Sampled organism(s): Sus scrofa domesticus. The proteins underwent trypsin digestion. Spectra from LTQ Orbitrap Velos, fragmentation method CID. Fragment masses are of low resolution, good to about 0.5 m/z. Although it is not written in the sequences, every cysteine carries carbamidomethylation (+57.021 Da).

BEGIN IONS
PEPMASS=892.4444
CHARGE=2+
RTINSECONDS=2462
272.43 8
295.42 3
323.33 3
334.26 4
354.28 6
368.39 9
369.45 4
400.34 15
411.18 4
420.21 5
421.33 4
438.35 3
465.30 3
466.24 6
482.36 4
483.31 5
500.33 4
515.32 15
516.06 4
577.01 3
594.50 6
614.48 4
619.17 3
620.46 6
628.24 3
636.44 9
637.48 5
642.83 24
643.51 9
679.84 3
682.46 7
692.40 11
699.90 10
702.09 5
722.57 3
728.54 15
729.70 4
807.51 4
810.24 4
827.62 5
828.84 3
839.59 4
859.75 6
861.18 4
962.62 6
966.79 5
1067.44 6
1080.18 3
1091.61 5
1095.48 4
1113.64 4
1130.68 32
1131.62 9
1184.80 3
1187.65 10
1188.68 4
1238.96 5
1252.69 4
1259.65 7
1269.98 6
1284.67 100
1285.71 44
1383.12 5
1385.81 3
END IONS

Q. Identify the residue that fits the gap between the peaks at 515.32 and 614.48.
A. The difference is 99.16, which corresponds to valine (V), residue mass 99.07.

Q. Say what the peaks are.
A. 272.43: y_2, 400.34: y_3, 515.32: y_4, 614.48: y_5, 728.54: y_6, 962.62: y_8, 1130.68: y_10, 1187.65: y_11, 594.50: y_11(2+), 1284.67: y_12, 642.83: y_12(2+), 699.90: y_13(2+), 500.33: b_5, 1113.64: y_10-NH3, 368.39: b_4-H2O, 482.36: b_5-H2O, 483.31: b_5-NH3, 636.44: b_7-H2O, 1252.69: b_13-NH3, 729.70: y_6+i, 1131.62: y_10+i, 1188.68: y_11+i, 1285.71: y_12+i

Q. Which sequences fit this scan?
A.
#1 GNTLNPGPAAYNVDQPR, 90%

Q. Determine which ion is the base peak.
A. m/z 1284.67 represents y_12, namely the last 12 residues (PGPAAYNVDQPR), charge 1+.

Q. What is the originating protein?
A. Ciliary microtubule associated protein 1B (CIMAP1B, F1RXT6), residues 213 to 229.

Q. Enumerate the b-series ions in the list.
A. b5.

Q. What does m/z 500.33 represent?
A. You are looking at b_5 at m/z 500.33, which corresponds to the first 5 residues (GNTLN), charge 1+.